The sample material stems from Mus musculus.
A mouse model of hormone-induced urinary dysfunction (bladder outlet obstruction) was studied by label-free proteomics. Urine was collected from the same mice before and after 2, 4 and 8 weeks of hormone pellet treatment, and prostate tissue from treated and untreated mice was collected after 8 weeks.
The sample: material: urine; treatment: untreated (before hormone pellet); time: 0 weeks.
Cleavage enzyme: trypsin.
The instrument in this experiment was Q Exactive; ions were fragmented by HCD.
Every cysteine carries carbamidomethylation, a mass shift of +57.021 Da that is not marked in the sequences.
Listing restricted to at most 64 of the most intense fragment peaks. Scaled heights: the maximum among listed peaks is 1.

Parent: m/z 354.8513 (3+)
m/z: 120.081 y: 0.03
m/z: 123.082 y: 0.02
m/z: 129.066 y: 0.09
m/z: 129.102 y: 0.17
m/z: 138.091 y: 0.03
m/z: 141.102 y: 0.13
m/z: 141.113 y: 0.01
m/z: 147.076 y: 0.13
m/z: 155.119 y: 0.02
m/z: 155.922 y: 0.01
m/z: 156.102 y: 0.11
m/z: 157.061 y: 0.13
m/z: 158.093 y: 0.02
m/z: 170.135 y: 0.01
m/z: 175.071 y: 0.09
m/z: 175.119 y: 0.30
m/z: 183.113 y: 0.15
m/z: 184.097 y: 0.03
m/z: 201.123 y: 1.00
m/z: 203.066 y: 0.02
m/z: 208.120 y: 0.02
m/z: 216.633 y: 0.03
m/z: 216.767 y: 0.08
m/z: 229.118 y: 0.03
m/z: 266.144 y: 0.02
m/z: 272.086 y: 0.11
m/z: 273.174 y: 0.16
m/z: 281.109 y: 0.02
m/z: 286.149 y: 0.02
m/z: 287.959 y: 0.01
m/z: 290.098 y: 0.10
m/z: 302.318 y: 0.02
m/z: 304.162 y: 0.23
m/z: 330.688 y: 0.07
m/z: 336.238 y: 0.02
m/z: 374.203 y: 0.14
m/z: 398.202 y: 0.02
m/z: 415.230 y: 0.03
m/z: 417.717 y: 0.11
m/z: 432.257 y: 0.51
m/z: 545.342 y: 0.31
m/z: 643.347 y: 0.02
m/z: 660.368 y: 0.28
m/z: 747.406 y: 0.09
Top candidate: DLSSDIKER - confident
Precursor mass error: -3.0 ppm | Intensity explained: 80% | Neutral mass: 1061.532 Da | Cleavage: one end was not made by the enzyme
Assignments: 147.076 is internal SS-CO | 157.061 is internal SS-H2O | 158.093 is y(1)-NH3 | 175.071 is internal SS | 175.119 is y(1) | 201.123 is a(2) | 203.066 is internal SD | 208.120 is y(3)-NH3++ | 216.633 is y(3)++ | 229.118 is b(2) | 272.086 is internal SSD-H2O | 273.174 is y(4)++ | 286.149 is y(2)-H2O | 290.098 is internal SSD | 304.162 is y(2) | 330.688 is y(5)++ | 374.203 is y(6)++ | 415.230 is y(3)-NH3 | 417.717 is y(7)++ | 432.257 is y(3) | 545.342 is y(4) | 643.347 is y(5)-NH3 | 660.368 is y(5) | 747.406 is y(6)